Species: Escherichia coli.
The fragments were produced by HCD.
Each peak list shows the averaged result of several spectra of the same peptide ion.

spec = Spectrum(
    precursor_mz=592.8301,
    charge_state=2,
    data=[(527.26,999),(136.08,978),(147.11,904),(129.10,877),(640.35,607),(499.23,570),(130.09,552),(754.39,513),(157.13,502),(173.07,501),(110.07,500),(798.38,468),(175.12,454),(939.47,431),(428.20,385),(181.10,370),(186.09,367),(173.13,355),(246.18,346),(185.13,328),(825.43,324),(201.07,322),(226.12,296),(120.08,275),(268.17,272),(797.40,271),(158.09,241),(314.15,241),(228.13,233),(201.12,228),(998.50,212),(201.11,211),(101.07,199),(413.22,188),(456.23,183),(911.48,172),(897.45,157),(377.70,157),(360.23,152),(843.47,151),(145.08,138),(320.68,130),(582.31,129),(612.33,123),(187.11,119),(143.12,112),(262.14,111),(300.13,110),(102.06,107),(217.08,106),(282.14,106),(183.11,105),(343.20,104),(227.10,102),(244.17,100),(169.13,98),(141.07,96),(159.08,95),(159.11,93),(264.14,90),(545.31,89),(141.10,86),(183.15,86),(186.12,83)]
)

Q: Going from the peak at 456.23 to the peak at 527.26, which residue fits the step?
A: The separation is 71.03, consistent with alanine (A) at residue mass 71.04.

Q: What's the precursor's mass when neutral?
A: Multiplying (m/z − 1.00728) by 2 gives a neutral mass of 1183.646 Da.

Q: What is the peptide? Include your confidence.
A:
- IMPGGALGLMPK (prob. 99%)

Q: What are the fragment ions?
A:
527.26: b6+
147.11: y1+
129.10: y1-H2O+
640.35: b7+
130.09: y1-NH3+
456.23: b5+
843.47: y9+
244.17: y2+
545.31: y5+

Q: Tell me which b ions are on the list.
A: b5, b6 and b7.

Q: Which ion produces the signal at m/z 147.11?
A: The peak at m/z 147.11 comes from y1+, that is, the last residue (K), charge 1+.